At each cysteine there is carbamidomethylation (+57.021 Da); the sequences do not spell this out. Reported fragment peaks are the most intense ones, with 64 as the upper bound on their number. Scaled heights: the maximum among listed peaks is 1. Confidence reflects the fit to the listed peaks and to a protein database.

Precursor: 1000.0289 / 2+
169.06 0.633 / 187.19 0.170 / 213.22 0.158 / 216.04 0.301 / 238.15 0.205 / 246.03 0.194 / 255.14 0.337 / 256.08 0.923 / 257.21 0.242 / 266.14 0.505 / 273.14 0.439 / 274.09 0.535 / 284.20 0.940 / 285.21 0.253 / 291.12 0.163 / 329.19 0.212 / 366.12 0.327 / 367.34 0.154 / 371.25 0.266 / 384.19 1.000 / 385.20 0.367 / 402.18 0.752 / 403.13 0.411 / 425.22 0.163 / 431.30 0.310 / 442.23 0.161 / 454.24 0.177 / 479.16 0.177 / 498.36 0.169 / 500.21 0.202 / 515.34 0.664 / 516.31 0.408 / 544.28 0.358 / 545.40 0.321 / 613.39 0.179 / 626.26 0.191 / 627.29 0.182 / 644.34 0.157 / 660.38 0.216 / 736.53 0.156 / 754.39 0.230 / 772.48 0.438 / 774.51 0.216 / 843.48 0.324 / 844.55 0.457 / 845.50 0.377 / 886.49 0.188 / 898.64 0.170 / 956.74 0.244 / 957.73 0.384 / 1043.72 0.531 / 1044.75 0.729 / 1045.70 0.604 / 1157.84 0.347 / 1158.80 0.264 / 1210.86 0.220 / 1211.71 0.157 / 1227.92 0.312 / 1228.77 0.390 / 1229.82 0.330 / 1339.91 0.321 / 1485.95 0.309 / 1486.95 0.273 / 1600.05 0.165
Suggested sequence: [Acetyl]-SGSQLEQAISALIDLFHK 99%
Mods: acetylation on the N-terminus | Molecular formula: C89H143N23O29 | Error: +0.5 ppm | Explained intensity: 47% | Backbone bonds with an ion: 12 of 17 | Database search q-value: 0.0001
Annotation: b4-H2O = 384.19 | y2 = 284.20 | b3-H2O = 256.08 | b4 = 402.18 | b5 = 515.34 | b2-H2O = 169.06 | b3 = 274.09 | y9 = 1043.72 | y2-H2O = 266.14 | y6 or b7 = 772.48 | b4-H2O 13C = 385.20 | y4 = 544.28 | b8 = 843.48 | y11 = 1227.92 | y3 = 431.30 | y8 = 956.74 | b7-H2O = 754.39 | y11-NH3 or b12-NH3 = 1210.86 | a3 = 246.03 | b6-H2O = 626.26 | b2 = 187.19 | b5-NH3 = 498.36 | b6 = 644.34

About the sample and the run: The proteins underwent trypsin digestion. Fragmentation by HCD. Fragment m/z values are accurate only to about 0.5.